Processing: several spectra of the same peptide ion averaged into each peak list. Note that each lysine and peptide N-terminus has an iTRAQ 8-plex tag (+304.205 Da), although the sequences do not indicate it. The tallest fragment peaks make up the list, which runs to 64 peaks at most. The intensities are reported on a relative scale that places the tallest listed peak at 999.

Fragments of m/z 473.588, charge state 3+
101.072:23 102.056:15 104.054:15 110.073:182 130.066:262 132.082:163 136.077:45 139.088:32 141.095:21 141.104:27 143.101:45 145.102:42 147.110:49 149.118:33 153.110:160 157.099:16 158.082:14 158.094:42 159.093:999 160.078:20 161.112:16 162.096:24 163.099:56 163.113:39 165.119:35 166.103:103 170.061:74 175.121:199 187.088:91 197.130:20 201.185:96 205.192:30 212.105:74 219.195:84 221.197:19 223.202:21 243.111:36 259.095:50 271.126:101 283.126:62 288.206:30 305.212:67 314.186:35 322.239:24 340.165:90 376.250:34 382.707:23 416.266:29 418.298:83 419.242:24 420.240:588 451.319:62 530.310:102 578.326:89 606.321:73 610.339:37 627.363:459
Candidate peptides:
- DWWPNQLR | very strong
Modifications: only the fixed ones; Backbone bonds with an ion: 7 of 7; Organism: Escherichia coli; Order not fixed by the main ion series: none
Annotated peaks:
101.072 23 Imm-Q
102.056 15 ?
104.054 15 ?
110.073 182 ?
130.066 262 ?
132.082 163 ?
136.077 45 ?
139.088 32 ?
141.095 21 ?
141.104 27 ?
143.101 45 ?
145.102 42 ?
147.110 49 ?
149.118 33 ?
153.110 160 ?
157.099 16 ?
158.082 14 ?
158.094 42 y1-NH3
159.093 999 Imm-W
160.078 20 ?
161.112 16 ?
162.096 24 ?
163.099 56 ?
163.113 39 ?
165.119 35 ?
166.103 103 ?
170.061 74 ?
175.121 199 y1
187.088 91 ?
197.130 20 ?
201.185 96 ?
205.192 30 ?
212.105 74 internal-PN
219.195 84 ?
221.197 19 ?
223.202 21 ?
243.111 36 internal-NQ
259.095 50 ?
271.126 101 ?
283.126 62 ?
288.206 30 y2
305.212 67 tag ion
314.186 35 y5 2+
322.239 24 ?
340.165 90 internal-PNQ
376.250 34 ?
382.707 23 ?
416.266 29 y3
418.298 83 ?
419.242 24 ?
420.240 588 b1
451.319 62 ?
530.310 102 y4
578.326 89 a2
606.321 73 b2
610.339 37 y5-NH3
627.363 459 y5

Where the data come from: Taxon: Escherichia coli. Acquired with HCD fragmentation.